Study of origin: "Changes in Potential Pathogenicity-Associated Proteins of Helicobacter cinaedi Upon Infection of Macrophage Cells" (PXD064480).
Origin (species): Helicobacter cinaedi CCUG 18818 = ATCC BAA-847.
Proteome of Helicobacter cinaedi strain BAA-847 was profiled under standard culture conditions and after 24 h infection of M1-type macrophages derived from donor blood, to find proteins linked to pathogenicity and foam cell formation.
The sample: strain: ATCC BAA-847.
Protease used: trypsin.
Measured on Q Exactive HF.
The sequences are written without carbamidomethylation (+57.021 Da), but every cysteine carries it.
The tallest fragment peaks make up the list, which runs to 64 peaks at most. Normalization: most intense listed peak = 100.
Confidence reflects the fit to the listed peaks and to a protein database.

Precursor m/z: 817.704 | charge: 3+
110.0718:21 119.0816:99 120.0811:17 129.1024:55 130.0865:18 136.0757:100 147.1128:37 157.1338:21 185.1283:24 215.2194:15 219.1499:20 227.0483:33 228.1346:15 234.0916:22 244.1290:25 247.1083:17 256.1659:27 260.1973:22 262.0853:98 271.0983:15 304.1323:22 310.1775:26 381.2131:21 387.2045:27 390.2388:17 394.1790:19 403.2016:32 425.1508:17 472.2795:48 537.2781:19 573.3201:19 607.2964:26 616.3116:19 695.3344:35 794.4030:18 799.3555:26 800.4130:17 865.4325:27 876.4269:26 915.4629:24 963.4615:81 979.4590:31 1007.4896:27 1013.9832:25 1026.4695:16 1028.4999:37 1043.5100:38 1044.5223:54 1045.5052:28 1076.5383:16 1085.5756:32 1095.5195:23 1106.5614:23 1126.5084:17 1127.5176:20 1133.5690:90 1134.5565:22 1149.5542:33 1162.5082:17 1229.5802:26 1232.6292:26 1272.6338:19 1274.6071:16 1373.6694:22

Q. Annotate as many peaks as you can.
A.
147.1128,y1
310.1775,y2
381.2131,y3
695.3344,y6
794.4030,y7
865.4325,y8
1028.4999,y9
1272.6338,y11
1373.6694,y12
963.4615,y18++
1013.9832,y19++
1095.5195,y20++
262.0853,b2
425.1508,b3
129.1024,y1-H2O
130.0865,y1-NH3
234.0916,a2
110.0718,immonium H
136.0757,immonium Y

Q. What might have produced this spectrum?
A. TCYTADATGHTMLYAVANEAYK
Confidence: very high

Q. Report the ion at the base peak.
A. That peak, m/z 136.0757, is immonium Y: the immonium ion of tyrosine.

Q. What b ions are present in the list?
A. b2 and b3.

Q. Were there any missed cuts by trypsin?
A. The peptide contains none.